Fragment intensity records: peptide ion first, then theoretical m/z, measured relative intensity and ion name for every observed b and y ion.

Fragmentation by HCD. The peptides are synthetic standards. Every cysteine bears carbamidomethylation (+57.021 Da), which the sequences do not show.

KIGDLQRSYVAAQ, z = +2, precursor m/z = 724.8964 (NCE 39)
-----
* 147.076 100 <y1>
* 218.114 21 <y2>
* 242.186 6 <b2>
* 289.151 2 <y3>
* 299.208 1 <b3>
* 328.192 3 <b6++>
* 406.243 1 <b7++>
* 414.235 3 <b4>
* 449.759 3 <b8++>
* 531.291 9 <b9++>
* 580.825 6 <b10++>
* 616.343 2 <b11++>
* 655.377 2 <b6>
* 794.416 4 <y7>
* 811.478 2 <b7>
* 898.510 1 <b8>
* 922.474 4 <y8>
* 1035.558 16 <y9>
* 1061.574 9 <b9>
* 1150.585 3 <y10>
* 1160.642 4 <b10>
* 1207.607 29 <y11>
* 1231.679 4 <b11>
* 1302.716 2 <b12>
* 1320.691 11 <y12>
-----

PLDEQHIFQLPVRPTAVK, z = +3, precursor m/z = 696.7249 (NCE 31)
-----
* 147.113 100 <y1>
* 211.144 31 <b2>
* 246.181 9 <y2>
* 326.171 34 <b3>
* 360.669 21 <b6++>
* 417.211 10 <b7++>
* 434.274 11 <y8++>
* 455.214 9 <b4>
* 490.745 13 <b8++>
* 554.775 29 <b9++>
* 583.272 19 <b5>
* 628.380 13 <y11++>
* 659.843 24 <b11++>
* 684.922 13 <y12++>
* 709.377 57 <b12++>
* 720.331 33 <b6>
* 753.451 41 <y13++>
* 817.480 12 <y14++>
* 833.415 16 <b7>
* 867.541 56 <y8>
* 886.478 28 <b15++>
* 921.997 28 <b16++>
* 939.515 72 <y16++>
* 971.531 64 <b17++>
* 996.057 32 <y17++>
* 1255.752 14 <y11>
-----

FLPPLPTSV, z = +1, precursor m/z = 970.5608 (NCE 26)
-----
* 205.118 1 <y2>
* 261.160 1 <b2>
* 306.166 1 <y3>
* 358.213 1 <b3>
* 403.219 8 <y4>
* 455.265 1 <b4>
* 516.303 1 <y5>
* 568.349 6 <b5>
* 613.356 2 <y6>
* 665.402 1 <b6>
* 710.408 100 <y7>
* 766.450 1 <b7>
* 823.492 1 <y8>
* 853.482 1 <b8>
-----

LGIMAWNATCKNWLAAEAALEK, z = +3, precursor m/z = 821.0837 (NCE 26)
-----
* 147.113 6 <y1>
* 171.113 5 <b2>
* 276.155 7 <y2>
* 284.197 27 <b3>
* 389.239 6 <y3>
* 415.237 6 <b4>
* 460.277 7 <y4>
* 486.274 11 <b5>
* 531.314 11 <y5>
* 551.301 2 <y10++>
* 660.356 15 <y6>
* 672.354 9 <b6>
* 672.370 9 <y12++>
* 680.829 13 <b12++>
* 731.393 37 <y7>
* 752.385 5 <y13++>
* 773.868 26 <b13++>
* 786.397 2 <b7>
* 802.430 100 <y8>
* 802.909 10 <y14++>
* 830.410 7 <b14++>
* 838.427 11 <y15++>
* 857.434 6 <b8>
* 865.929 3 <b15++>
* 895.449 36 <y16++>
* 901.447 2 <b16++>
* 915.515 53 <y9>
* 958.482 3 <b9>
* 988.488 57 <y17++>
* 1024.007 59 <y18++>
* 1089.527 56 <y19++>
* 1101.594 10 <y10>
* 1146.069 7 <y20++>
* 1174.580 20 <y21++>
* 1215.637 6 <y11>
* 1246.607 5 <b11>
* 1360.650 10 <b12>
* 1503.762 2 <y13>
* 1546.729 3 <b13>
* 1659.813 1 <b14>
-----

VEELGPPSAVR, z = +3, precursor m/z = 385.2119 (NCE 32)
-----
* 175.119 41 <y1>
* 229.118 20 <b2>
* 274.187 3 <y2>
* 313.685 9 <y6++>
* 345.224 3 <y3>
* 358.161 7 <b3>
* 432.257 12 <y4>
* 528.266 3 <b5>
* 529.309 100 <y5>
* 626.362 3 <y6>
* 683.383 6 <y7>
-----

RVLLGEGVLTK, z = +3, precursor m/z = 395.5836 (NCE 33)
-----
* 147.113 58 <y1>
* 248.160 48 <y2>
* 256.177 18 <b2>
* 361.245 28 <y3>
* 369.261 100 <b3>
* 460.313 4 <y4>
* 482.345 21 <b4>
* 517.334 29 <y5>
* 539.366 39 <b5>
* 646.377 6 <y6>
* 668.409 7 <b6>
* 703.398 22 <y7>
* 725.430 12 <b7>
-----